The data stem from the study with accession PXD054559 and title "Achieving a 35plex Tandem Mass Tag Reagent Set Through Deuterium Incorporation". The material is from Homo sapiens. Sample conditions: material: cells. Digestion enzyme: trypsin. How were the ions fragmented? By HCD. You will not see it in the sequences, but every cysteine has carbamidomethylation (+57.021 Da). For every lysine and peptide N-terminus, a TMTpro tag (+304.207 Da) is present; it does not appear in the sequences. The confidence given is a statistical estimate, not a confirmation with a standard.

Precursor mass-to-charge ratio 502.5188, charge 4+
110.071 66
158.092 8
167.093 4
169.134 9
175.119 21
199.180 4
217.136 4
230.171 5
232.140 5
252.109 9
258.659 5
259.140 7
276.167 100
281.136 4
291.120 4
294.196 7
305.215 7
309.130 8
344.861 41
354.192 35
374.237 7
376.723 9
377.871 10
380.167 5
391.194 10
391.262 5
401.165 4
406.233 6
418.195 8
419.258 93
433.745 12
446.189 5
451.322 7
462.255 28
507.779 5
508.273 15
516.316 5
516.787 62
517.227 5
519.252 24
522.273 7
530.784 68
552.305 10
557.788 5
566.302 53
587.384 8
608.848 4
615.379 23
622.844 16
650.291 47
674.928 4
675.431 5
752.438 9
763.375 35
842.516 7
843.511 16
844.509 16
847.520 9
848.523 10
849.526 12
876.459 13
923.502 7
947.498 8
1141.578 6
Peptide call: NPVHNGHALLMQDTR
Probability correct: 0.99
Other candidates: none close
Mods: only the fixed ones; Formula: C79[13C]7H140N26[15N]2O25S; Calculated monoisotopic mass: 2006.0441 Da; Intensity explained: 71%; Backbone bonds with an ion: 13 of 14; Source protein: Bifunctional 3'-phosphoadenosine 5'-phosphosulfate synthase 2 (PAPSS2, O95340); Position in protein: 412-426; Measured neutral mass: 2006.046 Da; Order not shown by the fragments: P2-V3
Marked peaks:
110.071 66 immonium H
158.092 8 y1-NH3
167.093 4 ?
169.134 9 ?
175.119 21 y1
199.180 4 ?
217.136 4 ?
230.171 5 ?
232.140 5 ?
252.109 9 HN internal
258.659 5 ?
259.140 7 y2-NH3
276.167 100 y2
281.136 4 ?
291.120 4 ?
294.196 7 ?
305.215 7 cleaved tag
309.130 8 HNG internal
344.861 41 ?
354.192 35 b7^3
374.237 7 ?
376.723 9 b4^2
377.871 10 b8^3
380.167 5 NGHA internal
391.194 10 y3
391.262 5 a1
401.165 4 ?
406.233 6 ?
418.195 8 ?
419.258 93 b1
433.745 12 b5^2
446.189 5 HNGH internal
451.322 7 ?
462.255 28 b6^2
507.779 5 ?
508.273 15 ?
516.316 5 ?
516.787 62 ?
517.227 5 ?
519.252 24 y4
522.273 7 b7-NH3^2
530.784 68 b7^2
552.305 10 ?
557.788 5 b8-NH3^2
566.302 53 b8^2
587.384 8 a3
608.848 4 ?
615.379 23 b3
622.844 16 b9^2
650.291 47 y5
674.928 4 ?
675.431 5 ?
752.438 9 b4
763.375 35 y6
842.516 7 ?
843.511 16 ?
844.509 16 ?
847.520 9 ?
848.523 10 ?
849.526 12 ?
876.459 13 y7
923.502 7 b6
947.498 8 y8
1141.578 6 y10